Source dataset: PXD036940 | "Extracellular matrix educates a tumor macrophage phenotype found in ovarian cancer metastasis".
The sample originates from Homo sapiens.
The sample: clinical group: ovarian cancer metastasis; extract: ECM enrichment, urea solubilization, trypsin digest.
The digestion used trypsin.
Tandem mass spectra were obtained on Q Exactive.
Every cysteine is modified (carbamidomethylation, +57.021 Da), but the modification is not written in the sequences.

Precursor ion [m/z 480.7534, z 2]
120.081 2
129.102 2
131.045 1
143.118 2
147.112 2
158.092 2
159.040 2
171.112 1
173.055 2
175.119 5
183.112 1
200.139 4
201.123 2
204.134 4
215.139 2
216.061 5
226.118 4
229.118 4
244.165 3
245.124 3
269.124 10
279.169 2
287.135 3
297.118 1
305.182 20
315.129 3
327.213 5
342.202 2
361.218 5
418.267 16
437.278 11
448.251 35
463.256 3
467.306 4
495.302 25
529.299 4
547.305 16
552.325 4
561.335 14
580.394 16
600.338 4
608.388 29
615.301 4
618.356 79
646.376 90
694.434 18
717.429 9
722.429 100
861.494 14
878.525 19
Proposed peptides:
1. [+43.0058]-DGVVEITGK [80%]
2. another sequence or form [20%]
Observed mass: 959.492 Da
Annotation: 129.102 y1-H2O | 131.045 a1 | 147.112 y1 | 159.040 b1 | 201.123 y4-NH3^2+ | 204.134 y2 | 216.061 b2 | 287.135 a3 | 297.118 b3-H2O | 305.182 y3 | 315.129 b3 | 342.202 internal VEI | 418.267 y4 | 529.299 y5-H2O | 547.305 y5 | 646.376 y6